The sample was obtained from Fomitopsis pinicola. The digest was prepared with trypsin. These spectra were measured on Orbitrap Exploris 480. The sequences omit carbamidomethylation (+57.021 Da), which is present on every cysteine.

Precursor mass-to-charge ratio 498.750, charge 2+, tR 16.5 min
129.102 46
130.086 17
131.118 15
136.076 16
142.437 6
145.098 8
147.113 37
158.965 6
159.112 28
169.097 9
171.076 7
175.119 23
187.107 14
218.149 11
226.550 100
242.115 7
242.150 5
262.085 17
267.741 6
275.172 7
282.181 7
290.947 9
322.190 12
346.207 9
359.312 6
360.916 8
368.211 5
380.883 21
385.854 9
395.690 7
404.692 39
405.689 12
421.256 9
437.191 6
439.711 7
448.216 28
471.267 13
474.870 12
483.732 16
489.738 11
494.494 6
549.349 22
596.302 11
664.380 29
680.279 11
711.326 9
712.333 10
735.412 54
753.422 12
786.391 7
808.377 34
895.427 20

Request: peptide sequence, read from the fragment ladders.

For the precursor at m/z 498.750 in charge state 2+, the neutral mass is 995.485 Da.

The y ladder begins at 19.018 (water plus a proton) and is read from the C-terminus:
y1 175.119: +156.101 = R
y2 322.190: +147.071 = F
y3 421.256: +99.066 = V
y4 549.349: +128.093 = K
y5 664.380: +115.031 = D
y6 735.412: +71.032 = A
What remains between the final y ion and the whole peptide (MH+)? 261.08 = a gap (could be C(+57.02) + T, or M(+15.99) + N, in either order)

That gives {261.08}ADKVFR; these steps do not settle the rest.

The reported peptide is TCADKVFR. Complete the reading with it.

TC[+57.0215] accounts for the 261.08 gap (calc. 261.078).
Total: 995.486 Da calculated, 995.485 Da from the precursor.

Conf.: 99%
What each peak is:
175.12  y1
322.19  y2
421.26  y3
549.35  y4
664.38  y5
735.41  y6
368.21  y6++
262.09  b2
439.71  y7-NH3++
489.74  p-H2O++